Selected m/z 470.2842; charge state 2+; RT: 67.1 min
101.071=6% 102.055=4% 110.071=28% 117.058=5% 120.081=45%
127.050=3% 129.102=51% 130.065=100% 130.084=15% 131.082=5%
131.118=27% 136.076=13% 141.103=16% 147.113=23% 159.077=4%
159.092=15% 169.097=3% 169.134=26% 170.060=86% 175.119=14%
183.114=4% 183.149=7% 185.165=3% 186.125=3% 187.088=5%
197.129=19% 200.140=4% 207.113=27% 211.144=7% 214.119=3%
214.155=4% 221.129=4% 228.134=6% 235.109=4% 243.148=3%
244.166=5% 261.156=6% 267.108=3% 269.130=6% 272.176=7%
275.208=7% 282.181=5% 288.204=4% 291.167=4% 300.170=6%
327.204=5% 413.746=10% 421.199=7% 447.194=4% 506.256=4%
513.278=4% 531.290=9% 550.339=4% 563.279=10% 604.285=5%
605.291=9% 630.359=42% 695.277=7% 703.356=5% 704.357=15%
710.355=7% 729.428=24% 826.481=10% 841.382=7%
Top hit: LPVVENIR, 99%
Modifications: none | Elemental formula: C42H74N12O12 | Monoisotopic mass: 938.5549 Da | Error: -1.1 ppm | Share of listed intensity explained: 16% | Backbone bonds with an ion: 6 of 7 | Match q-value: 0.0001 | From protein: Ommochrome-binding protein-like (A0A8R2AJ16) | Species: Bombyx mori | Stretches of unproven order: E5-N6
Fragment ions: 102.055 (E immonium); 175.119 (y1); 183.149 (a2); 211.144 (b2); 288.204 (y2); 413.746 (y7 2+); 513.278 (y4-H2O); 531.290 (y4); 630.359 (y5); 729.428 (y6); 826.481 (y7)

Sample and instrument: Organism(s): Bombyx mori. The sample: material: whole animal; time: egg, freshly laid (white); stage: egg. Cleavage enzyme: trypsin. The peptide ions were fragmented by HCD; the mass spectrometer was Orbitrap Exploris 480.